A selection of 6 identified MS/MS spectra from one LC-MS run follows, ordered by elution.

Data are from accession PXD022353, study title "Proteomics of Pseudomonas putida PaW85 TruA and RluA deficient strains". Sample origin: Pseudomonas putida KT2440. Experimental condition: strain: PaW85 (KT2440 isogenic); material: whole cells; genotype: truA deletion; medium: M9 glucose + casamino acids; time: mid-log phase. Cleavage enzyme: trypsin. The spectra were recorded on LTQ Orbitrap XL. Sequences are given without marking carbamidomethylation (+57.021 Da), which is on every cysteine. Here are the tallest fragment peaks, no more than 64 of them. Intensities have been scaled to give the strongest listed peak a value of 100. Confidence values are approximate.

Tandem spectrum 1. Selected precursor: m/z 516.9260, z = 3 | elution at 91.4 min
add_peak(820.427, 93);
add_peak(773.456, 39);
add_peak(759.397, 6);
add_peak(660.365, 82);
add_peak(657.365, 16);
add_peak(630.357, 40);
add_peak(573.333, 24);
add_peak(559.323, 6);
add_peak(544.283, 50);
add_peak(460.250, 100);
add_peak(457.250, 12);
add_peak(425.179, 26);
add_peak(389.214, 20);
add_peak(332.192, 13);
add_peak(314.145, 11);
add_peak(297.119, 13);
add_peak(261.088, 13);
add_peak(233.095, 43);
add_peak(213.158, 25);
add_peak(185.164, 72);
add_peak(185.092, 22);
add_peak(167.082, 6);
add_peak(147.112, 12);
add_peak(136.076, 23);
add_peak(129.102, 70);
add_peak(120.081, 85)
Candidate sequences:
1) EGQQVTFEAVQGQK (90%)
Precursor mass error: -1.2 ppm
Organism: Pseudomonas putida
Order not fixed by the main ion series: E1-F7, G12-Q13
Fragment ions: 120.081 imm(F), 129.102 y1-H2O, 147.112 y1, 297.119 b3-H2O, 314.145 internal GQQ, 332.192 y3, 425.179 b4-H2O, 460.250 y4, 559.323 y5, 630.357 y6, 759.397 y7

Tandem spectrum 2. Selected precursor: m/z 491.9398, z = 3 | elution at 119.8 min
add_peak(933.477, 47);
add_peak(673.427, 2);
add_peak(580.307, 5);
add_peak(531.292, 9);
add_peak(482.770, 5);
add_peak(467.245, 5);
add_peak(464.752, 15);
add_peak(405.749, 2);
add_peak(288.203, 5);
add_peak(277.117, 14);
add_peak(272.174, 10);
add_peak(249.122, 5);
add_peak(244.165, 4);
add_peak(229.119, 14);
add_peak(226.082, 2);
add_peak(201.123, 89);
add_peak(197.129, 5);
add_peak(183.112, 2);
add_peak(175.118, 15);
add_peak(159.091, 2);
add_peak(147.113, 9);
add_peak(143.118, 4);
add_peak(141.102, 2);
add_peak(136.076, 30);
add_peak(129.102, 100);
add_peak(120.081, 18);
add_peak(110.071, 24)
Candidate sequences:
1) DLALKPAGQYELR (99%)
Precursor mass error: -0.8 ppm
Organism: Pseudomonas putida
Order not fixed by the main ion series: D1-L2, A3-L4, P6-Q9, Y10-E11
Fragment ions: 136.076 imm(Y), 175.118 y1, 201.123 a2, 229.119 b2, 288.203 y2, 467.245 y8 2+, 531.292 y9 2+, 580.307 y4, 933.477 y8

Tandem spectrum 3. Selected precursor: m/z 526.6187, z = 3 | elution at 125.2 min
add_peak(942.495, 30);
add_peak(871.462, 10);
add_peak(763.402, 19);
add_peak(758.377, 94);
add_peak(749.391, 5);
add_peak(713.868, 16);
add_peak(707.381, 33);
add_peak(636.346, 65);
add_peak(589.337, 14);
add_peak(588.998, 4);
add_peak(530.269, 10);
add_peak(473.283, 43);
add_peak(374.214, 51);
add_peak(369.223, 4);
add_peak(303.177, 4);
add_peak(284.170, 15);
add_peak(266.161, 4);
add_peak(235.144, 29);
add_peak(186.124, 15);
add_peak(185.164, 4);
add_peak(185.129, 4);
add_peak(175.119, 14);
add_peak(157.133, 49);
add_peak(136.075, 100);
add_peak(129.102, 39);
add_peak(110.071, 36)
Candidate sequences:
1) RAGSASLDLAYVAAGR (99%)
Precursor mass error: +1.3 ppm
Organism: Pseudomonas putida
Order not fixed by the main ion series: R1-S6, L7-D8, A14-G15
Fragment ions: 136.075 imm(Y), 157.133 internal LA-CO, 175.119 y1, 185.129 internal LA, 303.177 y3, 374.214 y4, 473.283 y5, 530.269 b6, 636.346 y6, 707.381 y7, 758.377 b8, 871.462 b9, 942.495 b10

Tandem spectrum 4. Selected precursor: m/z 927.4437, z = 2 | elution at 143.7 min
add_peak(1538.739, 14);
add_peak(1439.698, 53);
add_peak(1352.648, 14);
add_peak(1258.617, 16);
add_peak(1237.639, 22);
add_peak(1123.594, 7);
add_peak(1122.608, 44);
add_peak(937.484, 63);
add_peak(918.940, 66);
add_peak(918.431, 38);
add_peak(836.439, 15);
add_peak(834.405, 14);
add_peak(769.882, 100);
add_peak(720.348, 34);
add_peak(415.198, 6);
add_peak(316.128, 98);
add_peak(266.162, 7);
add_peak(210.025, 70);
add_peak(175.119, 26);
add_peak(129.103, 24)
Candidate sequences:
1) WEVSDDGKTYTFHLR (99%)
Precursor mass error: -0.8 ppm
Organism: Pseudomonas putida
Order not fixed by the main ion series: G7-K8, Y10-L14
Fragment ions: 175.119 y1, 316.128 b2, 415.198 b3, 720.348 y12 2+, 769.882 y13 2+, 834.405 y14 2+, 836.439 y6, 918.431 prec-H2O 2+, 918.940 prec-NH3 2+, 937.484 y7, 1122.608 y9, 1237.639 y10, 1352.648 y11, 1439.698 y12, 1538.739 y13

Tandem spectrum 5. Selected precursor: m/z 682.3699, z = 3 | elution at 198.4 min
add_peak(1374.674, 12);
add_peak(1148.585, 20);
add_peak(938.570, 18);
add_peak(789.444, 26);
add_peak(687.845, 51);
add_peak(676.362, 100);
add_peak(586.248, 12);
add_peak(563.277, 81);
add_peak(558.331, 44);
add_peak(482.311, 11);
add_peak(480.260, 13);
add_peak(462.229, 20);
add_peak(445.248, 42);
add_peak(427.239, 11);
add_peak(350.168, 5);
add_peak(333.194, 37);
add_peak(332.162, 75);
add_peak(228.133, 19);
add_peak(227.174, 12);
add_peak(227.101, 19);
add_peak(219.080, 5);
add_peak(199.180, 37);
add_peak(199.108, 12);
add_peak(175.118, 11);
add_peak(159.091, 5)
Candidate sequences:
1) IISMLIPESGSQILTASER (99%)
Precursor mass error: +0.2 ppm
Organism: Pseudomonas putida
Order not fixed by the main ion series: S3-M4, P7-E8, S9-Q12, A16-E18
Fragment ions: 175.118 y1, 199.108 internal PE-CO, 199.180 a2, 219.080 internal SM, 227.101 internal PE, 227.174 b2, 332.162 internal ISM, 427.239 b4-H2O, 445.248 b4, 462.229 y4, 558.331 b5, 563.277 y5, 586.248 internal PESGSQ, 676.362 y6, 687.845 y13 2+, 789.444 y7, 1148.585 y11, 1374.674 y13

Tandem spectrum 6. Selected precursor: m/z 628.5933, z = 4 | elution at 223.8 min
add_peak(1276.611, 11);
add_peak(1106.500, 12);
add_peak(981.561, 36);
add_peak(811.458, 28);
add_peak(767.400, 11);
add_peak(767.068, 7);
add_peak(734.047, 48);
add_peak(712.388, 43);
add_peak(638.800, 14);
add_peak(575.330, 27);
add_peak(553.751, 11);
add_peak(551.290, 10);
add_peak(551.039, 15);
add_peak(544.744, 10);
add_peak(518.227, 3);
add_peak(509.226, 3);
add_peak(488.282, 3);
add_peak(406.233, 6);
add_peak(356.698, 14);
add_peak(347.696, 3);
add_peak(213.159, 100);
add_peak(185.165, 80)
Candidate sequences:
1) VLVPEIRDCYTALGIVHTLWR (90%)
Precursor mass error: -1.1 ppm
Organism: Pseudomonas putida
Order not fixed by the main ion series: V1-L2, P4-L13, G14-I15, T18-R21
Fragment ions: 185.165 a2, 213.159 b2, 347.696 y5-H2O 2+, 356.698 y5 2+, 406.233 y6 2+, 575.330 y4, 712.388 y5, 734.047 y18 3+, 767.068 y19 3+, 767.400 y19 3+ M+1, 811.458 y6, 981.561 y8